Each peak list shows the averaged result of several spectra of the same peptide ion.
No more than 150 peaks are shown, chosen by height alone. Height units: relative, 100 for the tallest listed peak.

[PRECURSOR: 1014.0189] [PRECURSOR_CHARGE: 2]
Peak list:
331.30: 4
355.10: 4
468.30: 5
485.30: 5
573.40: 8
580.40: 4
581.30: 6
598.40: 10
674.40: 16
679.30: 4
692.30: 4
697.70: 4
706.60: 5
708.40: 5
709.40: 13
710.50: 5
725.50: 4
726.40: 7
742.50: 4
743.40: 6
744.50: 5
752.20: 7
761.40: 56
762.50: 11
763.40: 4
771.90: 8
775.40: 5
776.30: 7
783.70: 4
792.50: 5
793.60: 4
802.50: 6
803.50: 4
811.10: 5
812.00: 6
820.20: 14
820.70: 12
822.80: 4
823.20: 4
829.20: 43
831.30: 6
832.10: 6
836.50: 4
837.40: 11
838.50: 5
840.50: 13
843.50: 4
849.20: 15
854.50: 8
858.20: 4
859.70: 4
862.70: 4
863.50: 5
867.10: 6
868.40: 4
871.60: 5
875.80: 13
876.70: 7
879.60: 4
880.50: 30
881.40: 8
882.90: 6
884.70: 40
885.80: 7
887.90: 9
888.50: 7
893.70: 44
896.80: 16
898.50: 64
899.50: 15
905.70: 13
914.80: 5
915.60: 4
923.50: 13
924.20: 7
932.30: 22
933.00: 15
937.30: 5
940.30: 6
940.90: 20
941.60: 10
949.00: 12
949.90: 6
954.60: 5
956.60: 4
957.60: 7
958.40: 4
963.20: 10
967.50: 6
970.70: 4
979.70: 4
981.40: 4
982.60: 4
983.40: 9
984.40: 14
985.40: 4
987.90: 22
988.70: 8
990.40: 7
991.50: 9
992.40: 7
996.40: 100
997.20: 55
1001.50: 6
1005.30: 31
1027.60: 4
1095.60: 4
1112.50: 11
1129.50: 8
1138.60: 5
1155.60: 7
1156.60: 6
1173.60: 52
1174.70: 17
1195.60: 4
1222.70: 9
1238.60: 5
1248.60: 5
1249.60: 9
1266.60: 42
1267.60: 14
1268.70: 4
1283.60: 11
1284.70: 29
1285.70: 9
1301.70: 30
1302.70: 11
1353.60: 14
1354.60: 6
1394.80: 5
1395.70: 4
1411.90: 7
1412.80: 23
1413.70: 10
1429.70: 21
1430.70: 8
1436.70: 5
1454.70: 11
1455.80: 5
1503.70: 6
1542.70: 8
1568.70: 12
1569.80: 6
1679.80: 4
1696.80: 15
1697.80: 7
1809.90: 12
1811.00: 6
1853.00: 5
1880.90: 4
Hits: {"LQENLQQFQHSTNQLAK": "near certain"}
Modifications: none
Theoretical neutral mass: 2026.0232 Da
Explained intensity: 49%
Species: Rattus norvegicus
Annotated peaks: 331.30 y3, 468.30 b4-NH3, 485.30 b4, 573.40 y5, 580.40 b5-H2O, 581.30 b5-NH3, 598.40 b5, 674.40 y6, 708.40 b6-H2O, 709.40 b6-NH3, 710.50 b6-NH3 iso1, 726.40 b6, 743.40 y7-H2O, 761.40 y7, 762.50 y7 iso1, 771.90 y13++, 829.20 y14++, 836.50 b7-H2O, 837.40 b7-NH3, 838.50 b7-NH3 iso1, 854.50 b7, 893.70 y15++, 898.50 y8, 899.50 y8 iso1, 983.40 b8-H2O, 984.40 b8-NH3, 985.40 b8-NH3 iso1, 1001.50 b8, 1005.30 precursor-H2O++, 1112.50 b9-NH3, 1129.50 b9, 1155.60 y10-H2O, 1173.60 y10, 1174.70 y10 iso1, 1238.60 a10, 1248.60 b10-H2O, 1249.60 b10-NH3, 1266.60 b10, 1267.60 b10 iso1, 1283.60 y11-H2O, 1284.70 y11-NH3, 1285.70 y11-NH3 iso1, 1301.70 y11, 1302.70 y11 iso1, 1353.60 b11, 1354.60 b11 iso1, 1429.70 y12, 1430.70 y12 iso1, 1436.70 b12-H2O, 1454.70 b12, 1455.80 b12 iso1, 1568.70 b13, 1569.80 b13 iso1, 1679.80 b14-NH3, 1696.80 b14, 1697.80 b14 iso1, 1809.90 b15, 1811.00 b15 iso1, 1880.90 b16

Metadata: Sampled organism(s): Rattus norvegicus. These are CID spectra. The fragment scans are low resolution (about ±0.5 m/z).